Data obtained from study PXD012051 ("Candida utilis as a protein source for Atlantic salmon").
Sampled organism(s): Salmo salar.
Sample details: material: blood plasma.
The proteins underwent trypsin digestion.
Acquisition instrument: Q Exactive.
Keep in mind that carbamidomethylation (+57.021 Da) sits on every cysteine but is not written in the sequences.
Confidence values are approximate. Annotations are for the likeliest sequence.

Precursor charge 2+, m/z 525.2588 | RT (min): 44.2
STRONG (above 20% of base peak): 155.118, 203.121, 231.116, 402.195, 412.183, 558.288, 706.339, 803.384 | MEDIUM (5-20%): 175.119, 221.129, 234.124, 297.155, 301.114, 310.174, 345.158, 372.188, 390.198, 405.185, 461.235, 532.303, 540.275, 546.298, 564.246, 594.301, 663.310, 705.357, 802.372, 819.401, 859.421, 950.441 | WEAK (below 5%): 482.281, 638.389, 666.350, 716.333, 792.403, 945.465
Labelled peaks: 203.121 [a2]; 231.116 [b2]; 297.155 [internal PAQ]; 345.158 [b3]; 372.188 [y3-18]; 390.198 [y3]; 412.183 [internal PAQD]; 461.235 [y4]; 540.275 [y5-18]; 558.288 [y5]; 705.357 [y6]; 802.372 [y7-17]; 819.401 [y7]; 950.441 [y8]
Sequences that fit:
1. VMNFPAQDK - 0.99
Error: +1.8 ppm | Bonds covered: 6 of 8 | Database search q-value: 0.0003 | Protein match: LOW QUALITY PROTEIN: complement C3 (LOC106586139, A0A1S3PMF1) | Location: 59-67 | Taxon: Salmo salar | Neutral mass: 1048.503 Da | Order not fixed by the main ion series: Q7-K9